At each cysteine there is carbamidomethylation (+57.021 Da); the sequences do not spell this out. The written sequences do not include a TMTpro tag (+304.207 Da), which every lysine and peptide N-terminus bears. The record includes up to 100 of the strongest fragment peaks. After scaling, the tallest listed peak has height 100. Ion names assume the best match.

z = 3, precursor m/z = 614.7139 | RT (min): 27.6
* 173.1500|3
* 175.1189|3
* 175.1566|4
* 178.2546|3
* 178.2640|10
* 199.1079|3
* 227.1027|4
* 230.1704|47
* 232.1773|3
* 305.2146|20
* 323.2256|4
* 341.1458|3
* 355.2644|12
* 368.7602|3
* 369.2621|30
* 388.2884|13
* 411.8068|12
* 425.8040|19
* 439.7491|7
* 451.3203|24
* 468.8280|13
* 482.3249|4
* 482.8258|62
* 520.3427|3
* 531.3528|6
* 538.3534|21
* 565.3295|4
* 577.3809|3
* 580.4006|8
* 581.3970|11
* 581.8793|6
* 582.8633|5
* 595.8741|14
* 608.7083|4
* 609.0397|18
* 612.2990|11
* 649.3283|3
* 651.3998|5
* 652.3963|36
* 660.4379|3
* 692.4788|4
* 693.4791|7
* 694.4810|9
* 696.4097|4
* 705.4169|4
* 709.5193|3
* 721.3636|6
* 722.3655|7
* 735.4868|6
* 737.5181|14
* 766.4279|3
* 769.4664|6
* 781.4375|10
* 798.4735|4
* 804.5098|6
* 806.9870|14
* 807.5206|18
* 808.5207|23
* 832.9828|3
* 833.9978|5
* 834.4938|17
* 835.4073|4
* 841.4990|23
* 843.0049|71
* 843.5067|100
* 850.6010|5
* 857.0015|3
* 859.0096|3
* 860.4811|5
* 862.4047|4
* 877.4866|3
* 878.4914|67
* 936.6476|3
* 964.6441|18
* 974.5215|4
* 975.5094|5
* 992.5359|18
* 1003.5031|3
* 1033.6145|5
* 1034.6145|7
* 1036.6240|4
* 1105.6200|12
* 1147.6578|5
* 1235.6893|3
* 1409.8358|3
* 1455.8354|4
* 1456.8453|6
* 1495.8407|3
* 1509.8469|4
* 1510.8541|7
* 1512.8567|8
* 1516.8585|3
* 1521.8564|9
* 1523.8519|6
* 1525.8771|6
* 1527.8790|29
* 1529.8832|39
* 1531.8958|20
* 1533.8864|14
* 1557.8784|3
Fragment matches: y1 at 451.3203; y2 at 538.3534; y3 at 652.3963; y4 at 781.4375; y5 at 878.4914; y5^2 at 439.7491; y6 at 992.5359; y7 at 1105.6200; b1 at 737.5181; b1^2 at 369.2621; b2 at 850.6010; b2^2 at 425.8040; b3 at 964.6441; b3^2 at 482.8258; b4^2 at 531.3528; b5^2 at 595.8741; b7^2 at 696.4097; y2-18 at 520.3427; y5-18 at 860.4811; y6-18 at 974.5215; y6-17 at 975.5094; a1 at 709.5193; a3 at 936.6476; precursor-18^3 at 608.7083; precursor-17^3 at 609.0397; int(NPE) at 341.1458; intact tag at 305.2146
What it could be: {"KINPENSK": "99%"}
Molecular formula: C63[13C]21H143N15[15N]6O23
Theoretical neutral mass: 1841.1192 Da
Error: +0.3 ppm
Intensity explained: 37%
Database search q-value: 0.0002
From protein: Nuclear migration protein nudC (Nudc, O35685)
Neutral mass: 1841.120 Da

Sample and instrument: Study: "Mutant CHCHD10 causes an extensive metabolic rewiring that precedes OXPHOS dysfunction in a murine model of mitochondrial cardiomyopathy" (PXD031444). Sampled organism(s): Mus musculus. The sample: material: heart. Digestion: trypsin. The spectra come from Orbitrap Fusion Lumos, and fragmentation was by HCD.